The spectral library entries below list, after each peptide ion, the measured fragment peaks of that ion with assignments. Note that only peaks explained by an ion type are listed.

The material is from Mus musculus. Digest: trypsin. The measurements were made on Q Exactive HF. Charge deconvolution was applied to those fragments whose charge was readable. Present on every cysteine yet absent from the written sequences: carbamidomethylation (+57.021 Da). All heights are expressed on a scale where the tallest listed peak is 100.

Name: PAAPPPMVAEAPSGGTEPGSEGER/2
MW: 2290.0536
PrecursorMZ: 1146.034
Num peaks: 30
167.117 5 int PP-CO
169.096 17 b2
175.118 8 y1
195.111 8 int PP
201.104 4 int PM-CO
229.099 8 int PM
240.133 10 b3
266.149 7 int APP
309.192 7 a4
326.150 5 int PPM
328.167 6 int PMV
337.187 15 b4
361.182 12 y3
363.199 4 int APPP
423.206 13 int PPPM
425.221 9 int PPMV
496.256 7 int PPMVA
522.274 22 int PPPMV
593.309 13 int PPPMVA
625.299 4 int PPMVAE
731.330 57 y7
761.390 5 b8
1075.463 4 y11
1259.546 100 y13
1330.575 36 y14
1459.627 19 y15
1530.652 21 y16
1629.719 6 y17
1954.871 87 y20
2051.928 96 y21
Confidence in the match: almost certain